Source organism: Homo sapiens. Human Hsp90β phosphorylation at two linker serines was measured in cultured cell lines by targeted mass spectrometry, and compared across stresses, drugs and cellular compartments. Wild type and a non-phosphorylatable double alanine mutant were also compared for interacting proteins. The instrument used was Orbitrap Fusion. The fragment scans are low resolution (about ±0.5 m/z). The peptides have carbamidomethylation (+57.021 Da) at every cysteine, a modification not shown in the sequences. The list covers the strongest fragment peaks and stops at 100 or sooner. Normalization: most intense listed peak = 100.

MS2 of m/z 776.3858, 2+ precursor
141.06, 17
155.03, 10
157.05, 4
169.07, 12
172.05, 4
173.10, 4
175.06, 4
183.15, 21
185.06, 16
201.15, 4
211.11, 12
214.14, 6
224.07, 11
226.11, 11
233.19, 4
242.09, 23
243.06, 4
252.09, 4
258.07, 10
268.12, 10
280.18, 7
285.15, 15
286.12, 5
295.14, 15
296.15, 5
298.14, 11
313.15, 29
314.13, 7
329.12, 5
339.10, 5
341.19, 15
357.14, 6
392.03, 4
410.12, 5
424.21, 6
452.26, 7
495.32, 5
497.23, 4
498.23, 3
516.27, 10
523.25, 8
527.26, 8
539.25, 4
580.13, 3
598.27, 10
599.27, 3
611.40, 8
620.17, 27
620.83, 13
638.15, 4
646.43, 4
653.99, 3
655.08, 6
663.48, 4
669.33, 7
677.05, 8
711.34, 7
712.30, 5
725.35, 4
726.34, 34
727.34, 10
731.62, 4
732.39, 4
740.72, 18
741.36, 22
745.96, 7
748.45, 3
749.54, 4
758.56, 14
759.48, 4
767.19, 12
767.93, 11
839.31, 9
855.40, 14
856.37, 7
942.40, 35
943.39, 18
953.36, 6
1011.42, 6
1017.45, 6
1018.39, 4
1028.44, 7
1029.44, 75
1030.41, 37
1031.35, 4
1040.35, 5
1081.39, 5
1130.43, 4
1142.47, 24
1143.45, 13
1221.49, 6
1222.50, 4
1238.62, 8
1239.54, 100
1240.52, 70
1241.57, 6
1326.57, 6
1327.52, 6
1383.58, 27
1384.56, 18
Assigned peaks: y1 at 185.06; y3 at 341.19; y5 at 527.26; y6 at 598.27; y7 at 669.33; y8 at 726.34; y9 at 855.40; y10 at 942.40; y11 at 1029.44; y12 at 1142.47; y13 at 1239.54; y13^2 at 620.17; y14 at 1326.57; y15 at 1383.58; y16^2 at 741.36; b2 at 169.07; b3 at 226.11; b4 at 313.15; b5 at 410.12; b6 at 523.25; y4-18 at 452.26; y11-18 at 1011.42; y13-18 at 1221.49; y13-18^2 at 611.40; b4-18 at 295.14; a2 at 141.06; a4 at 285.15; a6 at 495.32; precursor-18^2 at 767.19; y6 iso1 at 599.27; y8 iso1 at 727.34; y9 iso1 at 856.37; y10 iso1 at 943.39; y11 iso1 at 1030.41; y12 iso1 at 1143.45; y13 iso1 at 1240.52; y14 iso1 at 1327.52; y15 iso1 at 1384.56
Best match: APGSPLSSEGAAGEGVR[Label:13C(6)15N(4)], probability 99%
Molecular formula: C57[13C]6H104N16[15N]4O25 | Monoisotopic mass: 1550.7564 Da | Matched intensity: 65% | Backbone bonds with an ion: 14 of 16 | Source protein: CapZ-interacting protein (RCSD1, Q6JBY9) | Location: 213-229 | Organism: Homo sapiens